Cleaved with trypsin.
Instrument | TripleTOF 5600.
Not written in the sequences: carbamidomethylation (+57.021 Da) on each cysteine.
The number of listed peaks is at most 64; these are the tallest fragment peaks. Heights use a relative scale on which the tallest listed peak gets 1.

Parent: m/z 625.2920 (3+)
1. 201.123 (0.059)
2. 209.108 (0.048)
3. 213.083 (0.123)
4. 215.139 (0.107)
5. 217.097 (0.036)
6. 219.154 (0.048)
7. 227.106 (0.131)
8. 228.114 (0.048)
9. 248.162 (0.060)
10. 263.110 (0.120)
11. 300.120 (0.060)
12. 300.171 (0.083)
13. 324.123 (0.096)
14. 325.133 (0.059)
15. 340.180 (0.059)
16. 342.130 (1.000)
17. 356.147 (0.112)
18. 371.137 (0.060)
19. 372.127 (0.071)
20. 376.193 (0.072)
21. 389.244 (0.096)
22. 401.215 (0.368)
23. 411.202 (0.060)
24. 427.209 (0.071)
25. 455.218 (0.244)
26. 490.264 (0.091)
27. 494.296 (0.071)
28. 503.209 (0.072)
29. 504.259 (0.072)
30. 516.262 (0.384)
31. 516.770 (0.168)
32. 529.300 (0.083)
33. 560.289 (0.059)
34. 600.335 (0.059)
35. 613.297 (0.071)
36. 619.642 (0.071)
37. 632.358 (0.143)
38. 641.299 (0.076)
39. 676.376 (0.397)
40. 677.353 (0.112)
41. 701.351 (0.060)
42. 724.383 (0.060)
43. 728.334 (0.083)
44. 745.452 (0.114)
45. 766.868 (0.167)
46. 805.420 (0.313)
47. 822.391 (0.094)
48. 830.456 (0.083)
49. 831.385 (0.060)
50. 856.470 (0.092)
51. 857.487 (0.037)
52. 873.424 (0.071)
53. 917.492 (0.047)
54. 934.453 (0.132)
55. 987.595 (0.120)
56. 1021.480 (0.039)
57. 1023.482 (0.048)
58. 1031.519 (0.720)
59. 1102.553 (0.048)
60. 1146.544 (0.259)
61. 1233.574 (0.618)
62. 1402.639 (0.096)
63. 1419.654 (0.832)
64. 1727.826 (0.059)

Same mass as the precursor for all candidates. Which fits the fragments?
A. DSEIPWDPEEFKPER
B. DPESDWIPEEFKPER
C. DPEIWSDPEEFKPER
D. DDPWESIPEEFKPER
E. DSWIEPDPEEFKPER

Candidate C. Looking at matched b and y ions, we get 9 for A, 11 for B, 17 for C, 8 for D and 9 for E.

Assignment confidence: 99%
Fragment annotation:
213.083 b2
300.120 int SDP
300.171 int IW
324.123 b3-H2O
342.130 b3
356.147 int PEE
401.215 y3
455.218 b4
516.262 y8²⁺
529.300 y4
613.297 a5
641.299 b5
676.376 y5
728.334 b6
766.868 y12²⁺
805.420 y6
822.391 y13-H2O²⁺
831.385 y13²⁺
934.453 y7
1031.519 y8
1146.544 y9
1233.574 y10
1402.639 y11-NH3
1419.654 y11